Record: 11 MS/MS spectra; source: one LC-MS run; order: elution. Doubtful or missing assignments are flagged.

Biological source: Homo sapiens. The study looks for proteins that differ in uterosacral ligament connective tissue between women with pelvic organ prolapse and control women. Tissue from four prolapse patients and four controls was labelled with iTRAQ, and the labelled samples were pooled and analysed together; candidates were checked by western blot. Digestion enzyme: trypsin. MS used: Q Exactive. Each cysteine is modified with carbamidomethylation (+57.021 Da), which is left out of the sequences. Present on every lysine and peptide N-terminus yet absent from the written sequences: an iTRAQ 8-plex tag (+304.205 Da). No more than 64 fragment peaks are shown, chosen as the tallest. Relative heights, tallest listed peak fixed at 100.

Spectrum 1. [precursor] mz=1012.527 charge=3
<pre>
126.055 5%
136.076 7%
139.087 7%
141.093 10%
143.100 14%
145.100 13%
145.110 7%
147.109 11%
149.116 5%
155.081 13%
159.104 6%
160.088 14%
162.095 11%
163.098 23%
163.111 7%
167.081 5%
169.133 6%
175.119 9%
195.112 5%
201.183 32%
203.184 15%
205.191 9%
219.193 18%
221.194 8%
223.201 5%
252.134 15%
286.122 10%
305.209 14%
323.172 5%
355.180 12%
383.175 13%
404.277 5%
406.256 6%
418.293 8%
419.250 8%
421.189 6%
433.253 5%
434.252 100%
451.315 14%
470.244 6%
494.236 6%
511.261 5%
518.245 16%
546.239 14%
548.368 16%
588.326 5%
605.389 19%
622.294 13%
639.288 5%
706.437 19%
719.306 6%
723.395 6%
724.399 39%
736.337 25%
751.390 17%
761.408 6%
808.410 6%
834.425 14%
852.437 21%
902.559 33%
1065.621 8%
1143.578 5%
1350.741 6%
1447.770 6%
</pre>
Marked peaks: y1 +K = 451.32 | y2 +P = 548.37 | y3 +G = 605.39 | y4 +T = 706.44 | y6 +PV = 902.56 | y7 +Y = 1065.62 | y10 +PGM = 1350.74 | y11 +P = 1447.77 | y11++ = 724.40 | b1 +E = 434.25 | b3 +PG = 588.33 | b4 +Y = 751.39 | b5 +T = 852.44 | b5-H2O = 834.43 | a1 = 406.26 | a4 = 723.40 | internal PG = 155.08 | internal PP = 195.11 | internal PPG = 252.13 | internal PGM = 286.12 | internal PPGA = 323.17 | internal PPGM = 383.18 | internal PPGAGN = 494.24 | internal PPGMY = 546.24 | imm. Y = 136.08 | whole tag = 305.21
Best candidate: EPGYTPPGAGNQNPPGMYPVTGPK as its M+1 isotope, very likely; else EPGYTPPGAGNQN[+0.9840]PPGMYPVTGPK, long shot
The extra dalton could be deamidation or an isotope peak.
Chemical formula: C122[13C]14H208N34[15N]2O40S | Calculated monoisotopic mass: 3033.5480 Da | Cleavages seen: 12 of 23 | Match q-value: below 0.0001 | Protein match: Lipoma-preferred partner (LPP, Q93052) | Species: Homo sapiens | Precursor neutral mass: 3034.559 Da (M+1 peak) | Order not shown by the fragments: P2-G3, P6-N13, P15-M17, P19-V20

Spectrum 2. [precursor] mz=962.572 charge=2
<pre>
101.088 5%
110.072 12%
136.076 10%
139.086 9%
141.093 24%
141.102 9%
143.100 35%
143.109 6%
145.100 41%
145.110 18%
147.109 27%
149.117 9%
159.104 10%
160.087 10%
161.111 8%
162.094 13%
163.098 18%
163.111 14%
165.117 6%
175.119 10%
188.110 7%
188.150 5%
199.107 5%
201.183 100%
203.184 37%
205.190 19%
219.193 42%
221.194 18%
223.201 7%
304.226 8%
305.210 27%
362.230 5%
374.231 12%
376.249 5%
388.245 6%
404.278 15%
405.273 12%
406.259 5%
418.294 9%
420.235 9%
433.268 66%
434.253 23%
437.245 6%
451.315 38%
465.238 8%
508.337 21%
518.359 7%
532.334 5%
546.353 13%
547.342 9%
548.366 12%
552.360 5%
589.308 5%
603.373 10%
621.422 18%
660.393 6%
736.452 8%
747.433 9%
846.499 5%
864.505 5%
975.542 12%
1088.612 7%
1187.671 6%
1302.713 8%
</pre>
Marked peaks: y1 +K = 451.32 | y2 +G = 508.34 | y3 +I = 621.42 | y4 +D = 736.45 | b1 +Q = 433.27 | b2 +L = 546.35 | b3 +G = 603.37 | b4 +G = 660.39 | b5 +S = 747.43 | b6 +V = 846.50 | b7 +E = 975.54 | b8 +L = 1088.61 | b9 +V = 1187.67 | b10 +D = 1302.71 | a1 = 405.27 | a2 = 518.36 | whole tag = 305.21
Best candidate: QLGGSVELVDIGK as its M+1 isotope, near certain
Chemical formula: C71[13C]14H147N21[15N]2O26 | Calculated monoisotopic mass: 1922.1298 Da | Cleavages seen: 12 of 12 | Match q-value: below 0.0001 | Protein match: Cytosolic non-specific dipeptidase (CNDP2, Q96KP4) | Species: Homo sapiens | Precursor neutral mass: 1923.129 Da (M+1 peak) | Order not shown by the fragments: none

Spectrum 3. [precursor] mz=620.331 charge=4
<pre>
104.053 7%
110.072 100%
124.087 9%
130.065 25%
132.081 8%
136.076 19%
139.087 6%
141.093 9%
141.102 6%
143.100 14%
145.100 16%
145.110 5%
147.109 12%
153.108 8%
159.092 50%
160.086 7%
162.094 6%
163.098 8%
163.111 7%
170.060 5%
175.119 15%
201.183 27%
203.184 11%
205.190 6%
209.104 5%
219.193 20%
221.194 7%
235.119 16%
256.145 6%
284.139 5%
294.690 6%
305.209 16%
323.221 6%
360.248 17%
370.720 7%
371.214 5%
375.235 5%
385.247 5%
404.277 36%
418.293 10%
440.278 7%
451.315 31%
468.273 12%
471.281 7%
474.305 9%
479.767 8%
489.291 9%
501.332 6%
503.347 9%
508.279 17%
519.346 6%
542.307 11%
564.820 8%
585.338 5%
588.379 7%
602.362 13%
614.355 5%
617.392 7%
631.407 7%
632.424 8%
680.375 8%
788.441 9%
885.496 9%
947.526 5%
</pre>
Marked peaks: y1 +R = 175.12 | y3 +SL = 375.24 | y4 +V = 474.31 | y5 +Q = 602.36 | y6 +W = 788.44 | y7 +P = 885.50 | b1 +V = 404.28 | b2 +V = 503.35 | b4 +GG = 617.39 | b7 +CVA = 947.53 | y5-NH3 = 585.34 | imm. H = 110.07 | imm. W = 159.09
Best candidate: VVGGCVAHPHSWPWQVSLR as its M+2 isotope, near certain
Chemical formula: C106[13C]7H170N33[15N]O27S | Calculated monoisotopic mass: 2475.2901 Da | Cleavages seen: 10 of 18 | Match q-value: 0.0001 | Protein match: Plasminogen (PLG, P00747) | Species: Homo sapiens | Precursor neutral mass: 2477.295 Da (M+2 peak) | Order not shown by the fragments: C5-A7, H8-W12, S17-L18

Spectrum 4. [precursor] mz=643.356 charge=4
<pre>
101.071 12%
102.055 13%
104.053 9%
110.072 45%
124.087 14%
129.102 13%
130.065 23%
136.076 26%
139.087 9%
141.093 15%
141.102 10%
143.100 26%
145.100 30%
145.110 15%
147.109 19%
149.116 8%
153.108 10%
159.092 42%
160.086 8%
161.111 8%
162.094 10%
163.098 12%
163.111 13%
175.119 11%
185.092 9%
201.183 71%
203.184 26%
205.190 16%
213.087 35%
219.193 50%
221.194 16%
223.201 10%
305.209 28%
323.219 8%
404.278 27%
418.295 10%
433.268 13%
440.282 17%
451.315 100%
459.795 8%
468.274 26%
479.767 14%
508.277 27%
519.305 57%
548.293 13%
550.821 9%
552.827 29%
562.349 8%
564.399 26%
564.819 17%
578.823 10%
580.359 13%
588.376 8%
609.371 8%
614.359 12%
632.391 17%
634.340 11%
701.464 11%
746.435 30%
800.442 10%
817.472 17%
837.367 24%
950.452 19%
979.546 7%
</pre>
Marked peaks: y1 +K = 451.32 | y2 +L = 564.40 | y3 +H = 701.46 | y7++ = 578.82 | b1 +V = 404.28 | b2 +D = 519.31 | b3 +I = 632.39 | b4 +N = 746.44 | b5 +A = 817.47 | y8-NH3++ = 634.34 | b5-NH3 = 800.44 | imm. Q = 101.07 | imm. H = 110.07 | imm. W = 159.09
Best candidate: VDINAPDVGVQGPDWHLK as its M+2 isotope, near certain
Chemical formula: C102[13C]14H182N30[15N]2O33 | Calculated monoisotopic mass: 2567.3957 Da | Cleavages seen: 9 of 17 | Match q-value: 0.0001 | Protein match: Neuroblast differentiation-associated protein AHNAK (AHNAK, Q09666) | Species: Homo sapiens | Precursor neutral mass: 2569.395 Da (M+2 peak) | Order not shown by the fragments: P6-Q11, G12-W15

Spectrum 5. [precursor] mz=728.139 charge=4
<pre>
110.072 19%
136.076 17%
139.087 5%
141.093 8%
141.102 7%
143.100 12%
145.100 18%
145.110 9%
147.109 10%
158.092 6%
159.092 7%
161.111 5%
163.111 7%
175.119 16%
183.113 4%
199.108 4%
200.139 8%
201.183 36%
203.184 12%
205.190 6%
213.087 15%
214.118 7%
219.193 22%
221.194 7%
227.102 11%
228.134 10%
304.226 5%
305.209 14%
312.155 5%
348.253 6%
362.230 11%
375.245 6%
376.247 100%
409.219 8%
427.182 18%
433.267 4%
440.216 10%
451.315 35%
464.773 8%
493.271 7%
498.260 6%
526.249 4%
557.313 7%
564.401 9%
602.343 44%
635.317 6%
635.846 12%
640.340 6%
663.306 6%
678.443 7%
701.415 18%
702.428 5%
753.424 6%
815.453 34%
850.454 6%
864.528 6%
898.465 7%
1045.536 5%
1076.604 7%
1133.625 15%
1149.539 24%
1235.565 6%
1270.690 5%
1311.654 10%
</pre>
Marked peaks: y1 +K = 451.32 | y2 +L = 564.40 | y3 +N = 678.44 | y4 +W = 864.53 | y6 +PD = 1076.60 | y7 +G = 1133.63 | y8 +H = 1270.69 | y8++ = 635.85 | y13++ = 898.47 | b1 +A = 376.25 | b3 +PE = 602.34 | b4 +V = 701.42 | b5 +N = 815.45 | a1 = 348.25 | internal PE-CO = 199.11 | internal NL-CO = 200.14 | internal PD = 213.09 | internal VN = 214.12 | internal PE = 227.10 | internal NL = 228.13 | internal PDV = 312.16 | internal PDVD = 427.18 | internal PEVN = 440.22 | internal PDVDV = 526.25 | internal PDVDVH = 663.31 | imm. H = 110.07 | imm. W = 159.09
Best candidate: APEVNLNAPDVDVHGPDWNLK as its M+1 isotope, near certain
Chemical formula: C116[13C]14H202N34[15N]2O39 | Calculated monoisotopic mass: 2907.5340 Da | Cleavages seen: 12 of 20 | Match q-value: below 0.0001 | Protein match: Neuroblast differentiation-associated protein AHNAK (AHNAK, Q09666) | Species: Homo sapiens | Precursor neutral mass: 2908.527 Da (M+1 peak) | Order not shown by the fragments: P2-E3, L6-A8, P9-V13, P16-D17

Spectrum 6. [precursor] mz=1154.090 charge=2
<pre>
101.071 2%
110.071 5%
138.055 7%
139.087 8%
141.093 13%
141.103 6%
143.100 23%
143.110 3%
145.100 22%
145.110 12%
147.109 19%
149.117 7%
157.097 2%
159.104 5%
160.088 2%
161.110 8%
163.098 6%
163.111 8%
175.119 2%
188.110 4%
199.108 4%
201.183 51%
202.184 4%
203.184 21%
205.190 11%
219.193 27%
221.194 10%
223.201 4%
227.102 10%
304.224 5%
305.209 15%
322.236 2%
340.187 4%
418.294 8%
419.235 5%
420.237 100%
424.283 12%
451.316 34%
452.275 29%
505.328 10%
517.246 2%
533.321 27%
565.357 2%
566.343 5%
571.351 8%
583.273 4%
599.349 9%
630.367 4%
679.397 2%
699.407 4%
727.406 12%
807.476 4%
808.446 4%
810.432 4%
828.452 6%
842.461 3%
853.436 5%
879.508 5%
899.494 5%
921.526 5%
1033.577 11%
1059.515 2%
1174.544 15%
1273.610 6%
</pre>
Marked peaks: y1 +K = 451.32 | y2 +D = 566.34 | y4 +LQ = 807.48 | y6 +PE = 1033.58 | b1 +F = 452.28 | b2 +F = 599.35 | b3 +Q = 727.41 | b4 +T = 828.45 | b5 +A = 899.49 | b6 +C = 1059.52 | b7 +D = 1174.54 | b8 +V = 1273.61 | b4-H2O = 810.43 | a1 = 424.28 | a2 = 571.35 | a3 = 699.41 | internal PEL = 340.19 | internal PELQD = 583.27 | imm. Q = 101.07 | whole tag = 305.21
Best candidate: FFQTACDVPELQDK as its M+1 isotope, very likely
Chemical formula: C89[13C]14H160N24[15N]2O31S | Calculated monoisotopic mass: 2305.1874 Da | Cleavages seen: 11 of 13 | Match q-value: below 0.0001 | Protein match: Ras GTPase-activating-like protein IQGAP1 (IQGAP1, P46940) | Species: Homo sapiens | Precursor neutral mass: 2306.165 Da (M+1 peak) | Order not shown by the fragments: P9-E10, L11-Q12

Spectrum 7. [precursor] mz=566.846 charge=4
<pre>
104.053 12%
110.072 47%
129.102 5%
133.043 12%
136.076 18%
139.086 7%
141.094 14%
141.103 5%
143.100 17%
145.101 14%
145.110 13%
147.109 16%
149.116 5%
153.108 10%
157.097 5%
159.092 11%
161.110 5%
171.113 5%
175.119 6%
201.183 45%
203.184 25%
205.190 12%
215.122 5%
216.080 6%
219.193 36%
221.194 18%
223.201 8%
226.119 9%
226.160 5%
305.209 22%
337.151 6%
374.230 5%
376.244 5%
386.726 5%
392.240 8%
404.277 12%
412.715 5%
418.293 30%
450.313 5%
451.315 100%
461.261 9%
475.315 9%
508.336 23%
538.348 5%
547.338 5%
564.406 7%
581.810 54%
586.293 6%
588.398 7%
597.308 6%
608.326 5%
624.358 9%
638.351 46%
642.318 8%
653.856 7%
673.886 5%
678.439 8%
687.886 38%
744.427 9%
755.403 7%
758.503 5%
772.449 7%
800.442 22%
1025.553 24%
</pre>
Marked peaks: y1 +K = 451.32 | y1++ = 226.16 | y2 +G = 508.34 | y4 +LG = 678.44 | b1 +I = 418.29 | b2 +E = 547.34 | b5 +D[-18.0106]GV = 800.44 | b7 +PQ = 1025.55 | b8++ +H = 581.81 | b9++ +L = 638.35 | b10++ +V = 687.89 | b11++ +L = 744.43 | a5 = 772.45 | internal GV-CO = 129.10 | internal GV = 157.10 | internal LG = 171.11 | internal PQ = 226.12 | imm. H = 110.07 | whole tag = 305.21
Best candidate: IED[-18.0106]GVPQHLVLVLGGK, likely; else IE[-18.0106]DGVPQHLVLVLGGK, long shot
Too few site-determining ions to place the modification firmly.
Protein match: Collagen alpha-3(VI) chain (COL6A3, P12111) | Species: Homo sapiens | Precursor neutral mass: 2263.355 Da

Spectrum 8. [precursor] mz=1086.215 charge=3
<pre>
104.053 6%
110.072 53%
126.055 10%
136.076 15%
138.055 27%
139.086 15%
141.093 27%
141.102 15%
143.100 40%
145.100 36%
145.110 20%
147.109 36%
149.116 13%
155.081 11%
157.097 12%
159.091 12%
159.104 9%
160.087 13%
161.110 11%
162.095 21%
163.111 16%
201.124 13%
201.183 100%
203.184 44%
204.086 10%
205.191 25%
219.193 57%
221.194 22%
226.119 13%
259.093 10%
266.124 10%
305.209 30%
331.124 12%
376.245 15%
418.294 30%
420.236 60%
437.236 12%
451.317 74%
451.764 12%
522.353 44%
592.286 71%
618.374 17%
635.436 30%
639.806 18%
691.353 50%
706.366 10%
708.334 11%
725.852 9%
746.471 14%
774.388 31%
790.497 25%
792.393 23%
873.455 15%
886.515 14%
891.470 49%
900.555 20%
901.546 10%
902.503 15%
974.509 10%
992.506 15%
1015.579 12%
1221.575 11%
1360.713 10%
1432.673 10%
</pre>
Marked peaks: y1 +K = 451.32 | y2 +A = 522.35 | y3 +I = 635.44 | y5 +HQ = 900.56 | y6 +D = 1015.58 | y9 +MDV = 1360.71 | b1 +D = 420.24 | b3 +GD = 592.29 | b4 +V = 691.35 | b5 +T = 792.39 | b6 +V = 891.47 | b7 +T = 992.51 | b9 +ND = 1221.58 | y4-NH3 = 746.47 | b5-H2O = 774.39 | b6-H2O = 873.46 | b7-H2O = 974.51 | b12-H2O = 1432.67 | internal VT = 201.12 | internal HQ = 266.12 | internal TND = 331.12 | imm. M = 104.05 | imm. H = 110.07 | whole tag = 305.21
Best candidate: DGDVTVTNDGATILSMMDVDHQIAK as its M+2 isotope, near certain
Chemical formula: C123[13C]14H228N36[15N]2O48S2 | Calculated monoisotopic mass: 3253.6420 Da | Cleavages seen: 13 of 24 | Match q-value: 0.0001 | Protein match: T-complex protein 1 subunit epsilon (CCT5, P48643) | Species: Homo sapiens | Precursor neutral mass: 3255.623 Da (M+2 peak) | Order not shown by the fragments: G2-D3, N8-D9, G10-M16, M17-V19, H21-Q22

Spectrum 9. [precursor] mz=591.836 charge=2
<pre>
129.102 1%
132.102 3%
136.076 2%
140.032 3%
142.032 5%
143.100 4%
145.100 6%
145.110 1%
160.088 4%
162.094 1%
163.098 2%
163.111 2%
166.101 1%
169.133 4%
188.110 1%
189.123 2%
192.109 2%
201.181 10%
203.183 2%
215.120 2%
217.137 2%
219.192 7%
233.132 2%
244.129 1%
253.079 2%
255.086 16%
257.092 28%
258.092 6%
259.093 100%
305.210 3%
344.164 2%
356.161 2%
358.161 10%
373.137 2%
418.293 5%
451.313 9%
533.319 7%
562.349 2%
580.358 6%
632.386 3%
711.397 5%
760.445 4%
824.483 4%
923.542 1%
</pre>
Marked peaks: y1 +L = 132.10 | y2 +G = 189.12 | b1 +L = 418.29 | b2 +D = 533.32 | b3 +V = 632.39 | b4 +Q = 760.45 | whole tag = 305.21
Best candidate: LDVQFSGL, likely
Precursor neutral mass: 1181.657 Da

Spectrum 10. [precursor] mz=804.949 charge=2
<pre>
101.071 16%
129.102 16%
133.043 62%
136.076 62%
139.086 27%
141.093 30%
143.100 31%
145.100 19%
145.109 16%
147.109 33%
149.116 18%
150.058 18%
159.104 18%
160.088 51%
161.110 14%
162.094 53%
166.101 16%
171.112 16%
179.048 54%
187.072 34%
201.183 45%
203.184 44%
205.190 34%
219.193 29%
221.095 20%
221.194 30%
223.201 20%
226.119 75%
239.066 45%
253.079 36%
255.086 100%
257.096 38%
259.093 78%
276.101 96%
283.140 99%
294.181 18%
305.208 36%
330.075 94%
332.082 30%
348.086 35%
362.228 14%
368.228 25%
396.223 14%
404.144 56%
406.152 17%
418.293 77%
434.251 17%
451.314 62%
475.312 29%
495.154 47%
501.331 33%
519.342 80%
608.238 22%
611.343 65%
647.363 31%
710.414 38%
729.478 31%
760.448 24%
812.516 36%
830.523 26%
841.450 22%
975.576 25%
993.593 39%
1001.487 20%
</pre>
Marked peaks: y1 +M = 150.06 | y2 +A = 221.10 | b1 +L = 418.29 | b2 +T = 519.34 | b4 +PI = 729.48 | b5 +T = 830.52 | b6 +Y = 993.59 | b2-H2O = 501.33 | b5-H2O = 812.52 | b6-H2O = 975.58 | imm. Q = 101.07 | imm. Y = 136.08
Best candidate: LTPITYPQGLAM, near certain
Chemical formula: C67[13C]7H121N16[15N]O20S | Calculated monoisotopic mass: 1607.8900 Da | Cleavages seen: 7 of 11 | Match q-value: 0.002 | Protein match: Ras-related C3 botulinum toxin substrate 1 (RAC1, P63000) | Species: Homo sapiens | Precursor neutral mass: 1607.883 Da | Order not shown by the fragments: P3-I4, P7-L10

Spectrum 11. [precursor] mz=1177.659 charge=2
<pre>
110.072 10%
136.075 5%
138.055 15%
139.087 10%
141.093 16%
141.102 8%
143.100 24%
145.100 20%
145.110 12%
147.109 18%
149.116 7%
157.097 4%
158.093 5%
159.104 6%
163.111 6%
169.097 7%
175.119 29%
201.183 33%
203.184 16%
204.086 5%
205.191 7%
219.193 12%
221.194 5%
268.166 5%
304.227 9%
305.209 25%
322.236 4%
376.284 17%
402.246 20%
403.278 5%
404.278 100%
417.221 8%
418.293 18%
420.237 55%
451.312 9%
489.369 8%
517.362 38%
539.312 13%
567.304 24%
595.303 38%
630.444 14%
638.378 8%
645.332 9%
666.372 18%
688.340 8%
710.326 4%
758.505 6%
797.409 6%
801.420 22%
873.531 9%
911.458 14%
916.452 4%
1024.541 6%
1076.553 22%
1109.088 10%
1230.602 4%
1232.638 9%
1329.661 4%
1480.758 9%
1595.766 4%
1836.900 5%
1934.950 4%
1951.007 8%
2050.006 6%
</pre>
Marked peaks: y1 +R = 175.12 | y5 = 595.30 | y6 +D = 710.33 | y10 = 1076.55 | y12 +GV = 1232.64 | y14 +FT = 1480.76 | y15 +D = 1595.77 | y17 +LQ = 1836.90 | b1 +V = 404.28 | b2 +I = 517.36 | b3 +L = 630.44 | b4 +Q = 758.51 | b5 +D = 873.53 | y1-NH3 = 158.09 | a1 = 376.28 | a2 = 489.37 | internal VPA = 268.17 | whole tag = 305.21
Best candidate: VILQDFTGVPAVVDFAAMR as its M+1 isotope, very likely
Chemical formula: C101[13C]7H173N26[15N]O29S | Calculated monoisotopic mass: 2352.2818 Da | Cleavages seen: 10 of 18 | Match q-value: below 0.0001 | Protein match: Cytoplasmic aconitate hydratase (ACO1, P21399) | Species: Homo sapiens | Precursor neutral mass: 2353.303 Da (M+1 peak) | Order not shown by the fragments: F6-T7, G8-V9, P10-V13, F15-M18